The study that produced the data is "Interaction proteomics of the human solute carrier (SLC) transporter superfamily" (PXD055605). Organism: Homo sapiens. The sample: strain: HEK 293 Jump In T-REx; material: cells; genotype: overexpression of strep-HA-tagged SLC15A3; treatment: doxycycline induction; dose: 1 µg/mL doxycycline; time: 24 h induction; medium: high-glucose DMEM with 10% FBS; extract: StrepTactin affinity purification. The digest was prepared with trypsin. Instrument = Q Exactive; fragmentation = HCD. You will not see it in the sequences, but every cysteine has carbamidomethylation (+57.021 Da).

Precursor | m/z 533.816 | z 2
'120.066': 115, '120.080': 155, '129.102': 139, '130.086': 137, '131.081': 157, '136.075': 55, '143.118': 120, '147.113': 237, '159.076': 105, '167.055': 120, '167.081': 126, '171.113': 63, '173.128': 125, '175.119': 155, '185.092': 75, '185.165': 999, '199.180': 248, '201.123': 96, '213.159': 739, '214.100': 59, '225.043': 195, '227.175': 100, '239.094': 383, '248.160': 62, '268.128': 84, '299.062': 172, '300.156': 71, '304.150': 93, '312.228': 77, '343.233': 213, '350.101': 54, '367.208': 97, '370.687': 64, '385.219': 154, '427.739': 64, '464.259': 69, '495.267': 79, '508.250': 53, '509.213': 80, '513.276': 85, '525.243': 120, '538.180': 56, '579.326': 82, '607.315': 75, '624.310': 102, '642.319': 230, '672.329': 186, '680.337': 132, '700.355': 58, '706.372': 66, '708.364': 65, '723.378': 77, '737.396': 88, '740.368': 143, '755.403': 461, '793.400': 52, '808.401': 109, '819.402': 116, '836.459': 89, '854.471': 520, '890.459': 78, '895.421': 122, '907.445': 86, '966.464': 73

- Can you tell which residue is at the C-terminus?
  The residue is lysine (K).

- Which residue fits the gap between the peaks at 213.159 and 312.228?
  The two peaks differ by 99.069; this matches valine (V), residue mass 99.068.

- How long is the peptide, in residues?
  The peptide is 9 residues long.

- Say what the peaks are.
  m/z 129.102: y1-H2O
m/z 130.086: y1-NH3
m/z 147.113: y1
m/z 185.165: a2
m/z 213.159: b2
m/z 248.160: y2
m/z 312.228: b3
m/z 367.208: y3-H2O
m/z 385.219: y3
m/z 427.739: y7²⁺
m/z 495.267: y4-H2O
m/z 508.250: LEQH internal
m/z 513.276: y4
m/z 624.310: y5-H2O
m/z 642.319: y5
m/z 737.396: y6-H2O
m/z 755.403: y6
m/z 836.459: y7-H2O
m/z 854.471: y7

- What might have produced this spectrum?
  VLVLEQHTK
Chance of being right: 99%
Other candidates: none

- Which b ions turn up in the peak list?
  b2 and b3.

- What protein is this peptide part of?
  All-trans-retinol 13,14-reductase (RETSAT, Q6NUM9), residues 93 to 101.

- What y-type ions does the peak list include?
  y1, y2, y3, y4, y5, y6 and y7.

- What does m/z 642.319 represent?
  You are looking at y5 at m/z 642.319, which corresponds to the last 5 residues (EQHTK), charge 1+.